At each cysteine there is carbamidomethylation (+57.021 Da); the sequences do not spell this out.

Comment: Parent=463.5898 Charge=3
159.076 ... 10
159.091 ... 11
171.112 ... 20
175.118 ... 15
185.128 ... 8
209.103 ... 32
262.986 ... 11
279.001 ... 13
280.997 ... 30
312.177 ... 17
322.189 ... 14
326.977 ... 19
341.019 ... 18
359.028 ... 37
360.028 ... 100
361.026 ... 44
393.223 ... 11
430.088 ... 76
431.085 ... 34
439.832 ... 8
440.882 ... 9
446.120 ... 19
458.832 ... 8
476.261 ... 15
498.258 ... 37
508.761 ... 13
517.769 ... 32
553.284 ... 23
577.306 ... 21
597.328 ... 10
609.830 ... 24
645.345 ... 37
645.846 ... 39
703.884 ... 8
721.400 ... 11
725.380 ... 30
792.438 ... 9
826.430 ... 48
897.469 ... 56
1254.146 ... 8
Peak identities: 175.118: y1, 312.177: y2, 498.258: y3, 597.328: y4, 725.380: y6, 826.430: y7, 897.469: y8, 517.769: y9^2, 553.284: y10^2, 609.830: y11^2, 645.345: y12^2, 171.112: b2, 721.400: b8, 792.438: b9, 508.761: y9-H2O^2, 322.189: internal IAH, 393.223: internal AIAH, 159.091: W immonium, 645.846: y12^2 isotope
ID: VAIAHATGAVWHR
How sure: very strong, 99%
Elemental formula: C63H97N21O15
Calculated monoisotopic mass: 1387.7473 Da
Mass error: +0.2 ppm
Backbone bonds with an ion: 12 of 12
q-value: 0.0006
Precursor neutral mass: 1387.748 Da

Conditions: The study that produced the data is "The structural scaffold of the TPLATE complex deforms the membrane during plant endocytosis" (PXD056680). In terms of species, the sample is from Arabidopsis thaliana. Purified TPLATE complex crosslinked with DSSO in solution, reduced, alkylated, Trypsin/LysC digested; nanoLC on 50 cm μPAC C18 column, Orbitrap Fusion Lumos data-dependent acquisition with stepped HCD. The digesting enzyme was trypsin.